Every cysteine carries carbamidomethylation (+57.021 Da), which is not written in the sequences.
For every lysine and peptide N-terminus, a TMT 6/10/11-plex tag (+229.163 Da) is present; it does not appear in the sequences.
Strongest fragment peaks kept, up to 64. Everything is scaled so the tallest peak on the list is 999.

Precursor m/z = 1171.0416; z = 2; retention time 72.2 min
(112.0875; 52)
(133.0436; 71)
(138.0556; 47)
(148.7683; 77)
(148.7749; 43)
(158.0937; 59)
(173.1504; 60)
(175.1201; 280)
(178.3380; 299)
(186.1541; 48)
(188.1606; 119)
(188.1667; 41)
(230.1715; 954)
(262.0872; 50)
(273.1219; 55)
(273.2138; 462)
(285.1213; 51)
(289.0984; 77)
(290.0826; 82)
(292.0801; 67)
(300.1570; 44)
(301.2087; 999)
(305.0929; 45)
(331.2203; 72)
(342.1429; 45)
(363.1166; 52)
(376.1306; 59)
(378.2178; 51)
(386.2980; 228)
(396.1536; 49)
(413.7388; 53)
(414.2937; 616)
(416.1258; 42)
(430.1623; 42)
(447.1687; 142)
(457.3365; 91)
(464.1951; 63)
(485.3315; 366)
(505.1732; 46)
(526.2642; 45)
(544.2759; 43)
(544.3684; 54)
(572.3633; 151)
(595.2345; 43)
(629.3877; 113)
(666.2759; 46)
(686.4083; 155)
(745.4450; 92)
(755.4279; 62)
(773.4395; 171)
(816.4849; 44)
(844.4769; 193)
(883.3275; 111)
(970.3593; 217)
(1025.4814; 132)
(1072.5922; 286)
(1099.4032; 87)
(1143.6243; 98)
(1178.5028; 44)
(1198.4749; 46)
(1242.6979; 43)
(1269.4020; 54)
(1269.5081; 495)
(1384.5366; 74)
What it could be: {"ALASGGSALDAVESGCAMCER": "secure, 99%"}
Modified residues: only the fixed ones
Theoretical neutral mass: 2340.0711 Da
Mass error: -1.1 ppm
Backbone bonds with an ion: 18 of 20
From protein: N(4)-(beta-N-acetylglucosaminyl)-L-asparaginase (AGA, P20933)
Ions assigned:
(112.0875; 52) (imm(R-NH3))
(133.0436; 71) (imm(C(cam)))
(138.0556; 47) (?)
(148.7683; 77) (?)
(148.7749; 43) (?)
(158.0937; 59) (y1-NH3)
(173.1504; 60) (?)
(175.1201; 280) (y1)
(178.3380; 299) (?)
(186.1541; 48) (?)
(188.1606; 119) (?)
(188.1667; 41) (?)
(230.1715; 954) (tag ion)
(262.0872; 50) (internal CE-CO)
(273.1219; 55) (internal ASGG)
(273.2138; 462) (a1)
(285.1213; 51) (?)
(289.0984; 77) (internal GCA)
(290.0826; 82) (internal CE)
(292.0801; 67) (internal MC)
(300.1570; 44) (internal ALD)
(301.2087; 999) (b1)
(305.0929; 45) (internal SGC)
(331.2203; 72) (?)
(342.1429; 45) (?)
(363.1166; 52) (internal CAM)
(376.1306; 59) (internal SGCA)
(378.2178; 51) (?)
(386.2980; 228) (a2)
(396.1536; 49) (?)
(413.7388; 53) (?)
(414.2937; 616) (b2)
(416.1258; 42) (?)
(430.1623; 42) (?)
(447.1687; 142) (y3-NH3)
(457.3365; 91) (a3)
(464.1951; 63) (y3)
(485.3315; 366) (b3)
(505.1732; 46) (?)
(526.2642; 45) (?)
(544.2759; 43) (?)
(544.3684; 54) (a4)
(572.3633; 151) (b4)
(595.2345; 43) (y4)
(629.3877; 113) (b5)
(666.2759; 46) (y5)
(686.4083; 155) (b6)
(745.4450; 92) (a7)
(755.4279; 62) (b7-H2O)
(773.4395; 171) (b7)
(816.4849; 44) (a8)
(844.4769; 193) (b8)
(883.3275; 111) (y7)
(970.3593; 217) (y8)
(1025.4814; 132) (?)
(1072.5922; 286) (b10)
(1099.4032; 87) (y9)
(1143.6243; 98) (b11)
(1178.5028; 44) (?)
(1198.4749; 46) (y10)
(1242.6979; 43) (b12)
(1269.4020; 54) (?)
(1269.5081; 495) (y11)
(1384.5366; 74) (y12)

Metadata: Species listed for the study: Homo sapiens and Rattus norvegicus. Digestion enzyme: trypsin. The fragmentation method was HCD, and the measurements were made on Orbitrap Fusion Lumos.